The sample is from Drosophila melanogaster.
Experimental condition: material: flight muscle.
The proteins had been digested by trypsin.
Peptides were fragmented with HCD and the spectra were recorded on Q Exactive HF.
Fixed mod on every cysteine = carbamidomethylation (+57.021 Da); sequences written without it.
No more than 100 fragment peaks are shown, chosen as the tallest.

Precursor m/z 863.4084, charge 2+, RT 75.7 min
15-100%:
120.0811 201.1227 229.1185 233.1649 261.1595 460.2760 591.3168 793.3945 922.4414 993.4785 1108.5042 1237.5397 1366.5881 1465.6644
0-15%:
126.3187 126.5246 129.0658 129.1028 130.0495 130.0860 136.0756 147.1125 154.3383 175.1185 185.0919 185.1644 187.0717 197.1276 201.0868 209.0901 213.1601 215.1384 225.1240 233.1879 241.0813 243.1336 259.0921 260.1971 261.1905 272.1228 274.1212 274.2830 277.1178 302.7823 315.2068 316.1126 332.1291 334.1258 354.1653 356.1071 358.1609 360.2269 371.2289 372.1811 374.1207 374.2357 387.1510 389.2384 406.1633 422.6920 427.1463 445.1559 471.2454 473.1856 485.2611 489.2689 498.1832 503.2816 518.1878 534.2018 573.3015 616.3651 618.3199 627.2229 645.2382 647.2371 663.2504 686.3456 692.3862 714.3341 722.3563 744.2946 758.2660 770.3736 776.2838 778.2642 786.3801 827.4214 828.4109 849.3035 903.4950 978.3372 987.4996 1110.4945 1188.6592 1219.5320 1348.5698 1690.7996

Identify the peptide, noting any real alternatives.
FLVEEDAEAMMAELK
Est. probability: 99%

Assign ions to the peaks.
147.1125 = y1 | 260.1971 = y2 | 389.2384 = y3 | 460.2760 = y4 | 591.3168 = y5 | 722.3563 = y6 | 793.3945 = y7 | 922.4414 = y8 | 993.4785 = y9 | 1108.5042 = y10 | 1237.5397 = y11 | 1366.5881 = y12 | 1465.6644 = y13 | 261.1595 = b2 | 360.2269 = b3 | 489.2689 = b4 | 618.3199 = b5 | 129.1028 = y1-18 | 130.0860 = y1-17 | 371.2289 = y3-18 | 573.3015 = y5-18 | 1219.5320 = y11-18 | 1348.5698 = y12-18 | 233.1649 = a2 | 185.1644 = int(LV-28) | 187.0717 = int(DA) | 201.0868 = int(AE) | 201.1227 = int(VE-28) | 213.1601 = int(LV) | 215.1384 = int(EL-28) | 225.1240 = int(EL-18) | 229.1185 = int(VE) | 241.0813 = int(EE-18) | 243.1336 = int(EL) | 259.0921 = int(EE) | 272.1228 = int(AEA) | 316.1126 = int(EDA) | 332.1291 = int(EAM) | 334.1258 = int(AMM) | 356.1071 = int(EED-18) | 358.1609 = int(VEE) | 374.1207 = int(EED) | 387.1510 = int(DAEA) | 445.1559 = int(EEDA) | 471.2454 = int(LVEE) | 473.1856 = int(VEED) | 120.0811 = imm(F)

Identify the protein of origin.
Troponin C, isoform 1 (TpnC41C, P47947), residues 76 to 90.

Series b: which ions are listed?
b2, b3, b4 and b5.

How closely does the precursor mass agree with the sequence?
Error +1.2 ppm vs. calculated m/z 863.4073.